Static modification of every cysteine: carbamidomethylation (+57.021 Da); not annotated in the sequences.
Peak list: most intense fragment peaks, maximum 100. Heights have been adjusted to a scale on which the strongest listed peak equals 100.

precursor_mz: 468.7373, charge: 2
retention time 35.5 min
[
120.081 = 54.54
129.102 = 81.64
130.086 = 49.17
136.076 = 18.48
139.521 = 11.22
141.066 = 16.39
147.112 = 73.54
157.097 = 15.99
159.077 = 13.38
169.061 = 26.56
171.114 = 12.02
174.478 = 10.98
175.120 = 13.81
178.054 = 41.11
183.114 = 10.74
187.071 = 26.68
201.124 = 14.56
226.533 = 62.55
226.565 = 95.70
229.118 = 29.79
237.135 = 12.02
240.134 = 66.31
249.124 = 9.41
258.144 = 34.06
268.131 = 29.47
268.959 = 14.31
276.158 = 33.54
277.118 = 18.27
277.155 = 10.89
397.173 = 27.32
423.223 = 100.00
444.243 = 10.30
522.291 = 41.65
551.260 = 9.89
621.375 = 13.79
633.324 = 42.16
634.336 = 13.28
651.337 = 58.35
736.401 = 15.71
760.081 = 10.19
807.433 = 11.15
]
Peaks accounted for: 147.112 [y1]; 276.158 [y2]; 423.223 [y3]; 522.291 [y4]; 651.337 [y5]; 807.433 [y7]; 187.071 [b2]; 129.102 [y1-H2O]; 130.086 [y1-NH3]; 633.324 [y5-H2O]; 169.061 [b2-H2O]; 268.131 [b3-H2O]; 397.173 [b4-H2O]; 159.077 [a2]; 258.144 [a3]; 157.097 [internal-GV]; 201.124 [internal-VE-CO]; 229.118 [internal-VE]; 249.124 [internal-FE-CO]; 277.118 [internal-FE]; 120.081 [F immonium]
Best candidate: EGVEVFEK (near certain)
PTMs: none
Theoretical neutral mass: 935.4600 Da
Source protein: Dihydroorotate oxidase (FOMPIDRAFT_1124023, S8FDL3)
Location: 330-337
Residues whose order the peaks leave open: none

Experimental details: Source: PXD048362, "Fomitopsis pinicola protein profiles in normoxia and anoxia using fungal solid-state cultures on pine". The sample under study is from Fomitopsis pinicola. Protease: trypsin. The instrument in this experiment was Orbitrap Exploris 480.